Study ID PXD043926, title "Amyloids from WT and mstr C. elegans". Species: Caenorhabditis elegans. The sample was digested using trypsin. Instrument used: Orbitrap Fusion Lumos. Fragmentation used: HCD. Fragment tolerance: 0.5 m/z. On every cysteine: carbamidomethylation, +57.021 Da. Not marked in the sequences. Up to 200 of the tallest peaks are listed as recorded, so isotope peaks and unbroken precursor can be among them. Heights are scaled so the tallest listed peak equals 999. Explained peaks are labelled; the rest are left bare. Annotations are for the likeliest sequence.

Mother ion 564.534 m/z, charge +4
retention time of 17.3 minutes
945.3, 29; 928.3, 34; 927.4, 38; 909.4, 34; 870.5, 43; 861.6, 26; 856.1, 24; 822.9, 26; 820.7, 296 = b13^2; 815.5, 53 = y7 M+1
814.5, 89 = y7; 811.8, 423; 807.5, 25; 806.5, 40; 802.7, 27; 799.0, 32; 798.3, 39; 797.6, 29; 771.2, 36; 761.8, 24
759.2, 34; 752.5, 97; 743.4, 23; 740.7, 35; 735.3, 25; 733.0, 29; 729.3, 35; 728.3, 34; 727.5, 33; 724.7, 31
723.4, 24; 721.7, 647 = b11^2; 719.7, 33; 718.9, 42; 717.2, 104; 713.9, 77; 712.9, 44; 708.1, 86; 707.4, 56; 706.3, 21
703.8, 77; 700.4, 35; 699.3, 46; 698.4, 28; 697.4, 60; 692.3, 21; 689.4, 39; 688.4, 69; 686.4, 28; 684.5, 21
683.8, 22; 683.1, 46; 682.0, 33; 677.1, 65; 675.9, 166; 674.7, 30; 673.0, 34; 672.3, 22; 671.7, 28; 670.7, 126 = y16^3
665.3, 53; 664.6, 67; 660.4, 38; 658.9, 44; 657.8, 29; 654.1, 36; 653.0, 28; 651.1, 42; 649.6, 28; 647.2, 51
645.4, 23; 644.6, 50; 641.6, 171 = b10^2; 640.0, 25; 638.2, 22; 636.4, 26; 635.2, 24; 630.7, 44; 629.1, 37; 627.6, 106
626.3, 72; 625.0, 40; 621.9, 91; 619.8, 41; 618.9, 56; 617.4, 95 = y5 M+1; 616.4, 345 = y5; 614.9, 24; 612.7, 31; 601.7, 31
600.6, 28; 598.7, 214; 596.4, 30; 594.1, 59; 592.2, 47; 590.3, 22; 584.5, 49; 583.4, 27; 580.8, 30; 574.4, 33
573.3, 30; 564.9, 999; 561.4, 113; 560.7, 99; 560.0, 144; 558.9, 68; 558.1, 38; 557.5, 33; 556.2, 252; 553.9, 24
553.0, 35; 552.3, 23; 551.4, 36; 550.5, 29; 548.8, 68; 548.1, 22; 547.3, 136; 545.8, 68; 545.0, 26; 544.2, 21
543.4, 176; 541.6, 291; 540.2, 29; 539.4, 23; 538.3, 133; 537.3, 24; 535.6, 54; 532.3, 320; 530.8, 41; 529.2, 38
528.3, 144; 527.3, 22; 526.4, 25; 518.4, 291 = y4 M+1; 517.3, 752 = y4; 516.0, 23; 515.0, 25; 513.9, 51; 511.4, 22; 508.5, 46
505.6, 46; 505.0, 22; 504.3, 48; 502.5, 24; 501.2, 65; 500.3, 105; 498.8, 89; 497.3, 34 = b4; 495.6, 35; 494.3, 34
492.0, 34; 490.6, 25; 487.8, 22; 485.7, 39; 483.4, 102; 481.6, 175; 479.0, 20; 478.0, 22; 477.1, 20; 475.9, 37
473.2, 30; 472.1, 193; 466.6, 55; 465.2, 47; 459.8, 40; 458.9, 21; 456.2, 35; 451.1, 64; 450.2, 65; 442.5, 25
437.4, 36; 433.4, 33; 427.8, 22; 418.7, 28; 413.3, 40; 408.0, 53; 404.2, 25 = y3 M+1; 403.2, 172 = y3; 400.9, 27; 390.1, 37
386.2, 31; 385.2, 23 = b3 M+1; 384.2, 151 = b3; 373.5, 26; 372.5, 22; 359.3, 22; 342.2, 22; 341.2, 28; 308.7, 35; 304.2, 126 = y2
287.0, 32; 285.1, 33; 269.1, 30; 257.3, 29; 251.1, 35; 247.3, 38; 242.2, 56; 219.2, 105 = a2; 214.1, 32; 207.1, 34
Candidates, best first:
1) VFHLNKNQHYCPTVNVER (99%)
Chemical formula: C99H151N31O28S; Calculated monoisotopic mass: 2254.1066 Da; Share of listed intensity explained: 25%; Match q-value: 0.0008; From protein: Large ribosomal subunit protein uL15 (rpl-27a, Q9BKU5); Residues the ladder does not order: V1-F2, N5-Y10, P12-T13, E17-R18